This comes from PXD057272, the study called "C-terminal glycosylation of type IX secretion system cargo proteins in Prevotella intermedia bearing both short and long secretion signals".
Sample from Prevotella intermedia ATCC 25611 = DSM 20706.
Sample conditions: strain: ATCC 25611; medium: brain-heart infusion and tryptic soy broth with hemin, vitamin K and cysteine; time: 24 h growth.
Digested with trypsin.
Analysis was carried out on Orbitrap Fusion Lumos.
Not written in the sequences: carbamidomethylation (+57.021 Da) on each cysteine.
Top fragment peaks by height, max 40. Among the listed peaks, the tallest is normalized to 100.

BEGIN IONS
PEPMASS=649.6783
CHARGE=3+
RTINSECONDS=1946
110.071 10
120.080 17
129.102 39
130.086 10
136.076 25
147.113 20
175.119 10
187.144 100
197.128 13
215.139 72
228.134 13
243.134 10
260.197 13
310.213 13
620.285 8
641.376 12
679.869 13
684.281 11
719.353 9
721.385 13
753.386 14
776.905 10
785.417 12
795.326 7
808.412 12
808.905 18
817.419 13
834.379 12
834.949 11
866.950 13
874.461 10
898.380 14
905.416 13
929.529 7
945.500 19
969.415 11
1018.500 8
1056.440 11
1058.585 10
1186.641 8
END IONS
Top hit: TLVQM(+15.99)TAQLAQKDNELK
Estimated confidence: near certain
Mods: oxidation on M5
Monoisotopic mass: 1946.0143 Da
Matched intensity: 68%
Backbone bonds with an ion: 10 of 16
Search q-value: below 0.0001
Measured neutral mass: 1946.013 Da
Order taken from the database: T1-L2, T6-A7, Q11-E15
Annotated peaks:
- y1-H2O, 129.102
- y1-NH3, 130.086
- y1, 147.113
- a2, 187.144
- b2-H2O, 197.128
- b2, 215.139
- int VQ, 228.134
- int EL, 243.134
- y2, 260.197
- y12²⁺, 679.869
- y13-CH4SO²⁺, 721.385
- y13²⁺, 753.386
- y14-CH4SO²⁺, 785.417
- y14-H2O²⁺, 808.412
- y14-NH3²⁺, 808.905
- y14²⁺, 817.419
- y15-CH4SO²⁺, 834.949
- y15²⁺, 866.950
- y7, 874.461
- y8, 945.500
- y9, 1058.585
- y10, 1186.641